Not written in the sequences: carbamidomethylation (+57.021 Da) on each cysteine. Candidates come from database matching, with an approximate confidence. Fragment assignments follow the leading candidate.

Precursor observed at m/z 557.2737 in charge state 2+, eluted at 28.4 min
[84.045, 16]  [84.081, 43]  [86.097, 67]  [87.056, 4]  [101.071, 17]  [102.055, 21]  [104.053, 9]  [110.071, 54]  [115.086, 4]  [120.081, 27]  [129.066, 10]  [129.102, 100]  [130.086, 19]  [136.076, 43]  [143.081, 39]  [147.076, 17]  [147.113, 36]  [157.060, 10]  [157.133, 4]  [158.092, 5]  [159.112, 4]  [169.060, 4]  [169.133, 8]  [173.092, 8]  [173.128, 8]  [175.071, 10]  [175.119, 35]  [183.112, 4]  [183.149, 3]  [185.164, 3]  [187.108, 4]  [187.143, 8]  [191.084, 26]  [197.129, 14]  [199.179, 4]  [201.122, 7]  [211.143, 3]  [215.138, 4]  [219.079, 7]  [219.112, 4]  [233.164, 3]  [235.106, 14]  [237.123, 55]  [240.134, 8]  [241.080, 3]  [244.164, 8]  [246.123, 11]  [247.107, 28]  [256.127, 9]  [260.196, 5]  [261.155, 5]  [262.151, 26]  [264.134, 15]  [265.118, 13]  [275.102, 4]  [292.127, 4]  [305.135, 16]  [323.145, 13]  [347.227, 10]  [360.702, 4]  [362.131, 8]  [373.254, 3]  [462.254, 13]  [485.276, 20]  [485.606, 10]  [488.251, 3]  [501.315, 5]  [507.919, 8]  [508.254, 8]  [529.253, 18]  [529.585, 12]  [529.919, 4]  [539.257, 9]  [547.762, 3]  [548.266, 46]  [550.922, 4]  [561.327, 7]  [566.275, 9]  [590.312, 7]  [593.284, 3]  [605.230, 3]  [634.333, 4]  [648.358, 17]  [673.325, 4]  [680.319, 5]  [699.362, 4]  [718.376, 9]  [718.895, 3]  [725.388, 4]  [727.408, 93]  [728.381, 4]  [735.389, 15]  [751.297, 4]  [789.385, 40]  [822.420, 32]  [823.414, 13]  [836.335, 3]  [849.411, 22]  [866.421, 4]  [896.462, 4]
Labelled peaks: 129.10 [y1-H2O] | 86.10 [imm. L/I] | 548.27 [parent-H2O++] | 136.08 [imm. Y] | 84.08 [imm. K-NH3] | 147.11 [y1] | 822.42 [y8] | 130.09 [y1-NH3] | 101.07 [a1] | 648.36 [y6] | 84.05 [imm. Q-NH3] | 735.39 [y7] | 264.13 [a2] | 462.25 [y4] | 347.23 [y3] | 362.13 [b3-NH3] | 561.33 [y5] | 260.20 [y2] | 275.10 [b2-NH3] | 292.13 [b2] | 836.34 [b8-H2O]
Peptide: QYSSSVDSLK (prob. 0.99)
Chemical formula: C47H76N12O19 | Calculated mass: 1112.5350 Da | Mass error: -1.9 ppm | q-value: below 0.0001 | Organism: Nasonia vitripennis | Neutral mass: 1112.533 Da | Order taken from the database: Q1-Y2

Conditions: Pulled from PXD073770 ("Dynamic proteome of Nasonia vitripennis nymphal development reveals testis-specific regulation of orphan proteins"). The biological source of the sample is Nasonia vitripennis. Digestion was done with trypsin. Measurements were performed with Q Exactive HF as the instrument.